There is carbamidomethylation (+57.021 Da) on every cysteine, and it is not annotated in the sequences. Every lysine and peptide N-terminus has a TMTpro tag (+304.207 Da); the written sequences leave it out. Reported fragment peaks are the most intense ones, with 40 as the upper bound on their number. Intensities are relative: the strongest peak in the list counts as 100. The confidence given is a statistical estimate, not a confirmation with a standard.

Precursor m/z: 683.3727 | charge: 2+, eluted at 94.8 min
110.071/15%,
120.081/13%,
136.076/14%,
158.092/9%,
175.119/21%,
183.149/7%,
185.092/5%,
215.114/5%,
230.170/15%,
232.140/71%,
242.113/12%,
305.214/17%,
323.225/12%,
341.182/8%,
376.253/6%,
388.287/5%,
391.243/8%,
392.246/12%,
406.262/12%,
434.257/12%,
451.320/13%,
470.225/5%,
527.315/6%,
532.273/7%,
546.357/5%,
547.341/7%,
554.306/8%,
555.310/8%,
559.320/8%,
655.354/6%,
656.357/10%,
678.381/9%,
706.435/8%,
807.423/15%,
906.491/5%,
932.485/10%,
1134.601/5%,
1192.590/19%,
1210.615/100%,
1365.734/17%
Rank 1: EIMEVLDGR (very high, 99%)
Formula: C52[13C]7H101N13[15N]2O19S
Monoisotopic mass: 1364.7294 Da
Precursor mass error: +1.0 ppm
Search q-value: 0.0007
From protein: Coiled-coil and C2 domain-containing protein 1B (Cc2d1b, Q8BRN9)
Protein positions: 803-811
Stretches of unproven order: L6-D7
Assigned peaks: y1-NH3 at 158.092; y1 at 175.119; y2-NH3 at 215.114; y2 at 232.140; tag ion at 305.214; a1 at 406.262; b1 at 434.257; b2 at 547.341; y5 at 559.320; b3 at 678.381; b4 at 807.423; b5 at 906.491; y8 at 932.485; b7 at 1134.601; prec at 1365.734

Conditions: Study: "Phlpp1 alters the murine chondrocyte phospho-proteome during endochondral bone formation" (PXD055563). Material from Mus musculus was analysed. The sample: material: chondrocytes; extract: total protein (unenriched); fraction: 08. Cleaved with trypsin. Acquired on Orbitrap Fusion Lumos.